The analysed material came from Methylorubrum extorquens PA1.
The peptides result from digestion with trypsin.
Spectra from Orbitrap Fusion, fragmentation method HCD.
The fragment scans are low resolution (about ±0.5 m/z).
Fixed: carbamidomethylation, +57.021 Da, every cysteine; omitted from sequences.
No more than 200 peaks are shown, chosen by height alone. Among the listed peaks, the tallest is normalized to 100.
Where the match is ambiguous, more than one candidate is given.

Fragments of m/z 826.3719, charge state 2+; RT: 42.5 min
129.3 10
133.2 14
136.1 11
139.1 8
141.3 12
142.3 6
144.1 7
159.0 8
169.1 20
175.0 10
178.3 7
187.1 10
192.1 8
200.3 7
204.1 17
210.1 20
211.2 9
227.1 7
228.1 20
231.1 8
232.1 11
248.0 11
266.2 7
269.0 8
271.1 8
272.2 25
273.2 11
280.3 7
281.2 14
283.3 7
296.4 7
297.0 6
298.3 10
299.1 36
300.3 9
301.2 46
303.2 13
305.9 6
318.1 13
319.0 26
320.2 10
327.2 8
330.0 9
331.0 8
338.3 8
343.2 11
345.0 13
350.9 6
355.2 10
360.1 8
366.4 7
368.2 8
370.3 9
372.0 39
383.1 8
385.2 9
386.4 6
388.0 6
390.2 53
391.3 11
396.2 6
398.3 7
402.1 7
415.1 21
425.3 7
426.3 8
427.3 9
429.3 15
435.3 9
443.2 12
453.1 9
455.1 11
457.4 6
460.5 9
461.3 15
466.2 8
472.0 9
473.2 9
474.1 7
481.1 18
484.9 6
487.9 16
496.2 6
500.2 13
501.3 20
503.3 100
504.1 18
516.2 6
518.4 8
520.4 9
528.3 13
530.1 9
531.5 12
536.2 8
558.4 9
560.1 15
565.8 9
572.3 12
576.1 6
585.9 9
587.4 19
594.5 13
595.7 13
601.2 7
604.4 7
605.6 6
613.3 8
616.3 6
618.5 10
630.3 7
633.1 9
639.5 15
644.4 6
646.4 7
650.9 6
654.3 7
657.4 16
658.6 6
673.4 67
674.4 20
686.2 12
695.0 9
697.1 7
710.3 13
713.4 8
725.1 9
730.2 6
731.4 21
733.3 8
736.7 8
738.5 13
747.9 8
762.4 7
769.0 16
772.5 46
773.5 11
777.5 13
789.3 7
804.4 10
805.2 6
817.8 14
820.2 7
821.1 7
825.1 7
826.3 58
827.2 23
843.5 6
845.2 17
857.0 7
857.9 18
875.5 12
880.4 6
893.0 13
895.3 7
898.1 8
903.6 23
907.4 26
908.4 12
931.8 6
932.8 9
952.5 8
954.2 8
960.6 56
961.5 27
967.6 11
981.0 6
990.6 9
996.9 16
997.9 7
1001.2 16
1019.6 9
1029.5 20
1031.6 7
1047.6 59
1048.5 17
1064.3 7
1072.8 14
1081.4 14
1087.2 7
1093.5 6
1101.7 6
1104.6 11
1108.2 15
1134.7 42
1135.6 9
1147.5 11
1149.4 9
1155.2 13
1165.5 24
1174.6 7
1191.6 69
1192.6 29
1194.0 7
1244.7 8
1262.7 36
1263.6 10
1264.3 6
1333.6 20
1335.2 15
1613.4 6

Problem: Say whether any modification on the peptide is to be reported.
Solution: Nope.

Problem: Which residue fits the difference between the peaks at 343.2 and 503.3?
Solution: A difference of 160.1 is observed; it matches cysteine (C) with carbamidomethylation, residue mass 160.0.

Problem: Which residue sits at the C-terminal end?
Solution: Proline, P.

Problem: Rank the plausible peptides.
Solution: ASCAAGSSGMVGICARP
ID confidence: very strong, 99%

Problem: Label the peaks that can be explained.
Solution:
272.2	y2 +RP
343.2	y3 +A
503.3	y4 +C
616.3	y5 +I
673.4	y6 +G
772.5	y7 +V
903.6	y8 +M
960.6	y9 +G
1047.6	y10 +S
1134.7	y11 +S
1191.6	y12 +G
1262.7	y13 +A
1333.6	y14 +A
159.0	b2 +AS
319.0	b3 +C
390.2	b4 +A
461.3	b5 +A
518.4	b6 +G
880.4	b10
1174.6	y12-NH3
301.2	b3-H2O
443.2	b5-H2O
500.2	b6-H2O
731.4	b9-H2O
391.3	b4 13C
504.1	y4 13C
674.4	y6 13C
773.5	y7 13C
1048.5	y10 13C
1135.6	y11 13C
1192.6	y12 13C
1263.6	y13 13C